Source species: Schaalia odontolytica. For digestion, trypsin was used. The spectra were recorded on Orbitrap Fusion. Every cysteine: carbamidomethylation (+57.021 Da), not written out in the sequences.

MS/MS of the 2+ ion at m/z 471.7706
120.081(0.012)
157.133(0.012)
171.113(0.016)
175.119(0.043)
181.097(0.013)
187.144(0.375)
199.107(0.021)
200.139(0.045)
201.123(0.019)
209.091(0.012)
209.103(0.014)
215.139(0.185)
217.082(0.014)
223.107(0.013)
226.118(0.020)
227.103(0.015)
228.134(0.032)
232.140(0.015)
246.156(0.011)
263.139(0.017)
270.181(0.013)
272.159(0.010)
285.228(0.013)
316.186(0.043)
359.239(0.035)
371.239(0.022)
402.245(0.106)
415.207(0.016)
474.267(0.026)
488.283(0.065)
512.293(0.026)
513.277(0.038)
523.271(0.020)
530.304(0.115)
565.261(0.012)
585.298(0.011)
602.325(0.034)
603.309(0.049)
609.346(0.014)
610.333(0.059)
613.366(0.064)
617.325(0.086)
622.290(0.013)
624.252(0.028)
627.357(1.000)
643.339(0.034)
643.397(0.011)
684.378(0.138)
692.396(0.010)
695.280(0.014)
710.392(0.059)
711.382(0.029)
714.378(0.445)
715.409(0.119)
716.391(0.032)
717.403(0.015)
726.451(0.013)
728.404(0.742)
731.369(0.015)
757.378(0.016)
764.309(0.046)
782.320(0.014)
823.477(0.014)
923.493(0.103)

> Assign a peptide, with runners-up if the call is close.
TITPQGLGR
How sure: near certain

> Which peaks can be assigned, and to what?
171.11 = internal GL | 175.12 = y1 | 181.10 = internal TP-H2O | 187.14 = a2 | 199.11 = internal TP | 215.14 = b2 | 226.12 = internal PQ | 228.13 = internal GLG | 232.14 = y2 | 316.19 = b3 | 402.25 = y4 | 513.28 = y5-NH3 | 530.30 = y5 | 610.33 = y6-NH3 | 627.36 = y6 | 710.39 = y7-H2O | 711.38 = y7-NH3 | 728.40 = y7 | 823.48 = y8-H2O

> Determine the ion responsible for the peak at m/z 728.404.
It is y7 at m/z 728.404: the last 7 residues (TPQGLGR), charge 1+.

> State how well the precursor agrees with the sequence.
Theoretical m/z 471.7720; mass error -2.9 ppm.

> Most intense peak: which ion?
The peak at m/z 627.357 belongs to y6, i.e. the last 6 residues (PQGLGR), charge 1+.